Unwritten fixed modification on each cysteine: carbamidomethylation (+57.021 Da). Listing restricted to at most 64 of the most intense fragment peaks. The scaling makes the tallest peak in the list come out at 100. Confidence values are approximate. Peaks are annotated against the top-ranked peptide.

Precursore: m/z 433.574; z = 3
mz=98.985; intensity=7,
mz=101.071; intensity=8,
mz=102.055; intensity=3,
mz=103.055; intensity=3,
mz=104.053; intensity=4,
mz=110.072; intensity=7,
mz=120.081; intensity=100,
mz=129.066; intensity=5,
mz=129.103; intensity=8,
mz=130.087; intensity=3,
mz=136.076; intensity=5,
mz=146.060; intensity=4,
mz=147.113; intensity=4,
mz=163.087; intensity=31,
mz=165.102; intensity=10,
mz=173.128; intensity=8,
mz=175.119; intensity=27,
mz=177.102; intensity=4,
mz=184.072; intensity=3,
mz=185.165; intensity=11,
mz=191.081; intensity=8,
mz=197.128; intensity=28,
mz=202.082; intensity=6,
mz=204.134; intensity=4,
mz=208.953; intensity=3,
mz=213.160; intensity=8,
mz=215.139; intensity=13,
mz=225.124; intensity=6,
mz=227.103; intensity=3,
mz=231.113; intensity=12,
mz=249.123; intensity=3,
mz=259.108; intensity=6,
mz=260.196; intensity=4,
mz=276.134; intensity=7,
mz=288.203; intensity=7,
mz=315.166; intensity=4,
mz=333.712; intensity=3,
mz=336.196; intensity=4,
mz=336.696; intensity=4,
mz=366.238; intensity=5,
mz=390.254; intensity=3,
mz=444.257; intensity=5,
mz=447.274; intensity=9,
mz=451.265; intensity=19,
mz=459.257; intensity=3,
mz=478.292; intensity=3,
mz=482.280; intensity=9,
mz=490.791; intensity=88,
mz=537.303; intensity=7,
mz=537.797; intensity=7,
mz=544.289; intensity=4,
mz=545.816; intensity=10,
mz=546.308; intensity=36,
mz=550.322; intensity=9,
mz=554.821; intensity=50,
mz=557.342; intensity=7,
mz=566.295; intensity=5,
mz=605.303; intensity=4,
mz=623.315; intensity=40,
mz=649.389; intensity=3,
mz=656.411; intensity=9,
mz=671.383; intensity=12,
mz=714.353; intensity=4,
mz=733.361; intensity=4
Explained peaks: [(175.12, "y1"), (333.71, "y5++"), (390.25, "y6++"), (447.27, "y7++"), (490.79, "y8++"), (554.82, "y9++"), (191.08, "b1"), (550.32, "y4-NH3"), (649.39, "y5-NH3"), (482.28, "y8-NH3++"), (545.82, "y9-H2O++"), (546.31, "y9-NH3++"), (714.35, "b6-H2O"), (163.09, "a1"), (184.07, "internal SN-H2O"), (185.17, "internal LV-CO"), (202.08, "internal SN"), (213.16, "internal LV"), (315.17, "internal SNL"), (101.07, "Q immonium"), (110.07, "H immonium"), (120.08, "F immonium")]
Suggested sequence: (carb)-FQSNLVVHRR
Assignment confidence: very high, 99%
Mods: carbamylation on the N-terminus
Bond coverage: 6 of 9
Source protein: BCL11 transcription factor A (BCL11A, Q9H165)
Protein's organism: Homo sapiens
Precursor neutral mass: 1297.700 Da

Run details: The specimen is from Homo sapiens. Sample details: strain: U2OS; treatment: hydroxyurea; time: 24 h; extract: His10-SUMO-2 conjugate purification (denaturing). The protein sample was treated with trypsin for digestion. Precursor fragmentation: HCD.